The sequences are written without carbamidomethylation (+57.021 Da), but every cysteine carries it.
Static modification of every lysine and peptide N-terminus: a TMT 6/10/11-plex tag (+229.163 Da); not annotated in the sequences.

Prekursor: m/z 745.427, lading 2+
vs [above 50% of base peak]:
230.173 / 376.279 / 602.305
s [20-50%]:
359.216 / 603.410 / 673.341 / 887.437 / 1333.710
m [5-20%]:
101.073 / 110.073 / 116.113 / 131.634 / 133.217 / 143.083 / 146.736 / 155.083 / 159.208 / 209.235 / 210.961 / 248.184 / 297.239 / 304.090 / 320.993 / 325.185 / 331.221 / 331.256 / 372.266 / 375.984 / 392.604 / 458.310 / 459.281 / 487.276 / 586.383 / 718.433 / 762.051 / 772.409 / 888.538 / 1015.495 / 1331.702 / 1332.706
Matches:
1) EQDAVDQVK (very strong)
Molecular formula: C58[13C]8H110N14[15N]2O22
Calculated mass: 1488.8190 Da
Intensity explained: 69%
Protein: Tripartite motif-containing protein 29 (Trim29, Q8R2Q0)
Location: 336-344
Precursor neutral mass: 1488.839 Da
Annotation: 101.073 is immonium Q | 230.173 is intact tag | 331.221 is a1+ | 359.216 is b1+ | 376.279 is y1+ | 459.281 is a2+ | 487.276 is b2+ | 586.383 is y3-NH3+ | 602.305 is b3+ | 603.410 is y3+ | 673.341 is b4+ | 718.433 is y4+ | 772.409 is b5+ | 887.437 is b6+ | 888.538 is y6+ | 1015.495 is b7+

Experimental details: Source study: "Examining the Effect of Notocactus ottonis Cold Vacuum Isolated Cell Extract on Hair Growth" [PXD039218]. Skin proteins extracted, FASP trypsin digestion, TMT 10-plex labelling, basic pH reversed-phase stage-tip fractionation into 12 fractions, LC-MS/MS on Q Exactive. Sample details: organism: Mus musculus; material: skin; treatment: vehicle (propylene glycol, ethanol, water); time: 1 week; fraction: 4. Cleavage enzyme: trypsin. Tandem mass spectra were obtained on Q Exactive by means of HCD fragmentation.